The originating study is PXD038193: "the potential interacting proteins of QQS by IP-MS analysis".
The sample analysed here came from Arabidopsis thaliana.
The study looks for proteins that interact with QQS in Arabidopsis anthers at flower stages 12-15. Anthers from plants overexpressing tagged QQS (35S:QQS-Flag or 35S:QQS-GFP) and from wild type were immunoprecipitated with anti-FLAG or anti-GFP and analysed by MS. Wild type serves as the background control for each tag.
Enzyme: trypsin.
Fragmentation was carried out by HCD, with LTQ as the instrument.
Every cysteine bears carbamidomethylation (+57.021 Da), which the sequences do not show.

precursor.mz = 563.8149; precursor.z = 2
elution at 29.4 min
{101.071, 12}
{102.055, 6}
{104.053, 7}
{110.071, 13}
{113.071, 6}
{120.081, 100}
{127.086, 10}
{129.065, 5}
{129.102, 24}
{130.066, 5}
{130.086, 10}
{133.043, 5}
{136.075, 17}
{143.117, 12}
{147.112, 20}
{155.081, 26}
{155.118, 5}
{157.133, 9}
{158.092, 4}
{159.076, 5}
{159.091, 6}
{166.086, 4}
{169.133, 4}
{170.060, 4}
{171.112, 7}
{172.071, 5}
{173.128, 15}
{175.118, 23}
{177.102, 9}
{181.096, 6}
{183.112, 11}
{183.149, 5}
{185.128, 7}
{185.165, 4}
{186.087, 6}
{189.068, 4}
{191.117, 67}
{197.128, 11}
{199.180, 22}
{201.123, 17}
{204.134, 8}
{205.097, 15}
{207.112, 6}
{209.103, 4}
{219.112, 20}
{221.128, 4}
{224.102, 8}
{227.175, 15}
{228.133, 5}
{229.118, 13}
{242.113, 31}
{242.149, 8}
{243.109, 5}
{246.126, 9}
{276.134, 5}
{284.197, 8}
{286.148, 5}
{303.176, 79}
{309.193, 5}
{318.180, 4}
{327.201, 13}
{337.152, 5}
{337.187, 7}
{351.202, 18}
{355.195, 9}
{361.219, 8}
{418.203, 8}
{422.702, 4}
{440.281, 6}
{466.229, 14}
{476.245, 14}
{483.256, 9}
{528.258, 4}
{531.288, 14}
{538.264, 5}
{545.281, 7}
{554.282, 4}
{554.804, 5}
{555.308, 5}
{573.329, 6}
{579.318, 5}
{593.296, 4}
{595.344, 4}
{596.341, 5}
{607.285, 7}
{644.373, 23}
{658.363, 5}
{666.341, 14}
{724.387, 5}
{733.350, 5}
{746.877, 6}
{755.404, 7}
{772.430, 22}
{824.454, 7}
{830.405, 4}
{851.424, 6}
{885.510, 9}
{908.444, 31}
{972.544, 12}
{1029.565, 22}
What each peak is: y1 = 175.118; y2 = 303.176; y3 = 418.203; y4 = 531.288; y5 = 644.373; y6 = 772.430; y7 = 885.510; y8 = 972.544; y9 = 1029.565; b2 = 155.081; b3 = 242.113; b4 = 355.195; b5 = 483.256; b6 = 596.341; b8 = 824.454; y1-17 = 158.092; y2-17 = 286.148; y6-17 = 755.404; b3-18 = 224.102; b4-18 = 337.187; b5-17 = 466.229; a2 = 127.086; a4 = 327.201; precursor-18^2 = 554.804; imm. Q = 101.071; precursor-18^2 iso1 = 555.308
Putative peptide: PGSLQLLDQR
Assignment confidence: 0.99
Modified residues: none
Formula: C48H83N15O16
Monoisotopic mass: 1125.6142 Da
Bond coverage: 9 of 9
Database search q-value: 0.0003
Measured neutral mass: 1125.615 Da
Residues the ladder does not order: none